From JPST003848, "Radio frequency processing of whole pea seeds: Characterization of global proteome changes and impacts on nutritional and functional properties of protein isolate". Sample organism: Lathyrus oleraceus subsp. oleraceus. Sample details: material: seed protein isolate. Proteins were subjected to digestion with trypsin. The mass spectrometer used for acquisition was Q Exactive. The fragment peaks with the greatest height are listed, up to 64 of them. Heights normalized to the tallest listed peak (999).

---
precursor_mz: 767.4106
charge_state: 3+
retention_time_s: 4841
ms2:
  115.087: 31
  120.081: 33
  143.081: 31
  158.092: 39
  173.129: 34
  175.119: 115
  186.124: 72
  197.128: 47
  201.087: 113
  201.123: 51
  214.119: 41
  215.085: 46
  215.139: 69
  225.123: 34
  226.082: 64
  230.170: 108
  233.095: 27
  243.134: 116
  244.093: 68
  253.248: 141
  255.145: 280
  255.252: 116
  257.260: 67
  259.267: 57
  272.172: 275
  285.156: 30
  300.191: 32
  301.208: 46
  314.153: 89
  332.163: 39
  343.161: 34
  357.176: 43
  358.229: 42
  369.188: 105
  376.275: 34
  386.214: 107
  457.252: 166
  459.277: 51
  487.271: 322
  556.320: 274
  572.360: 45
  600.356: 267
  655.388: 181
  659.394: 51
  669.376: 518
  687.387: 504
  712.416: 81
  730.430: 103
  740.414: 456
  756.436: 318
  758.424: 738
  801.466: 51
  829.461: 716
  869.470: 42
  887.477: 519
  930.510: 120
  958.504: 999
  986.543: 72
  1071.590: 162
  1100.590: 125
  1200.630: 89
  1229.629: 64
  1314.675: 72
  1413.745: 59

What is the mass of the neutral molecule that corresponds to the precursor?
2299.210 Da, the result of (m/z minus 1.00728) times 3.

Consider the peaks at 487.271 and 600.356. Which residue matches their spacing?
A residue mass of 113.084, that of leucine or isoleucine (L/I), matches the observed gap of 113.085.

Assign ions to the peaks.
b8 (958.504), b6 (758.424), b7 (829.461), y8 (887.477), b5-H2O (669.376), b5 (687.387), b6-H2O (740.414), b3 (487.271), y7 (756.436), y2-NH3 (255.145), y2 (272.172), y5 (556.320), b4 (600.356), y6 (655.388), y4 (457.252), b9 (1071.590), y10 (1100.590), a8 (930.510), int(EL) (243.134), y1 (175.119), int(AE) (201.087), intact tag (230.170), y3 (386.214), y3-NH3 (369.188), a6 (730.430), b10 (1200.630), int(VMT-H2O) (314.153), y9 (986.543), b11 (1314.675), int(NV-CO) (186.124), int(EL-CO) (215.139), int(EN) (244.093), int(EN-H2O) (226.082), y11 (1229.629), b12 (1413.745), a3 (459.277), int(LS) (201.123), a7 (801.466), a5 (659.394), b1 (301.208), int(MT-H2O) (215.085), a4 (572.360), int(LEN) (357.176), y8-H2O (869.470), b2 (358.229), int(NV) (214.119), int(VMT) (332.163), y1-NH3 (158.092), int(ENV) (343.161), int(EL-H2O) (225.123), int(LS-CO) (173.129), int(TVV) (300.191), int(AA-CO) (115.087), int(AA) (143.081), int(VAN) (285.156), int(MT) (233.095)

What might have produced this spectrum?
1. [TMT6plex]-AGELSAAELENVMTVVANPR (confidence 99%)

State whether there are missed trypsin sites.
None.